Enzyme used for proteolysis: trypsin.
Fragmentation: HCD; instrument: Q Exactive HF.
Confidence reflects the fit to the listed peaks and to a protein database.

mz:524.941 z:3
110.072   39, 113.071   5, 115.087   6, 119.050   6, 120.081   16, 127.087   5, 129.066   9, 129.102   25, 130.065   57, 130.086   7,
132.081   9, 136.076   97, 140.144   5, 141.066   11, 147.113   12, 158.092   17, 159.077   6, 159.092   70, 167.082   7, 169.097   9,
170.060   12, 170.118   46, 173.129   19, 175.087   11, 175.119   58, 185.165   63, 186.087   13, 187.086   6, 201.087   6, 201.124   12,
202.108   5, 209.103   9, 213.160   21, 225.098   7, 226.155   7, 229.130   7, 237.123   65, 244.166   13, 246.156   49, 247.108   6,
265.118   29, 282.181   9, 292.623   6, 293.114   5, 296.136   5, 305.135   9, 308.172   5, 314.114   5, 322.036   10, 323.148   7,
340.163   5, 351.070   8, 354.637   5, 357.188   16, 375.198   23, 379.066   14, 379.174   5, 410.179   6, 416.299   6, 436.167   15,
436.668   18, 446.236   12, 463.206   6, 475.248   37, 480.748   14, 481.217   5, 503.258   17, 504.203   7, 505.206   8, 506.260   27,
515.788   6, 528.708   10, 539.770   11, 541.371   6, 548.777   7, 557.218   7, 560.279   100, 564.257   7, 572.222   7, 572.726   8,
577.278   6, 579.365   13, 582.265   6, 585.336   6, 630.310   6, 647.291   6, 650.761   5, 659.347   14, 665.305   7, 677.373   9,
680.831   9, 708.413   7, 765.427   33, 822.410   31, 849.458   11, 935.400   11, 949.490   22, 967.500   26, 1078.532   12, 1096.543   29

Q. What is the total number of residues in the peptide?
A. 12 amino acid residues.

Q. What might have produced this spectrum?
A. IVTYEW(ox)GEYLKR 0.90

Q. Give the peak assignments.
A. immonium Y (136.076); immonium W (159.092); a2 (185.165); y1 (175.119); y7-18^2 (475.248); y6 (765.427); y8 (1096.543); y7 (967.500); y7-18 (949.490); b2 (213.160); y1-17 (158.092); y4 (579.365); y8-18 (1078.532); y8-18^2 (539.770); y10^2 (680.831); y8^2 (548.777); y9^2 (630.310); y3 (416.299)

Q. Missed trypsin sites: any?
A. Number missed: 1, directly after K11.

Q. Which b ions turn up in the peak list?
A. b2.

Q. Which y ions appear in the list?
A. y1, y3, y4, y6, y7, y8, y9 and y10.

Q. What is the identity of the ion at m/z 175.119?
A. At m/z 175.119 the ion is y1, which denotes the last residue (R), charge 1+.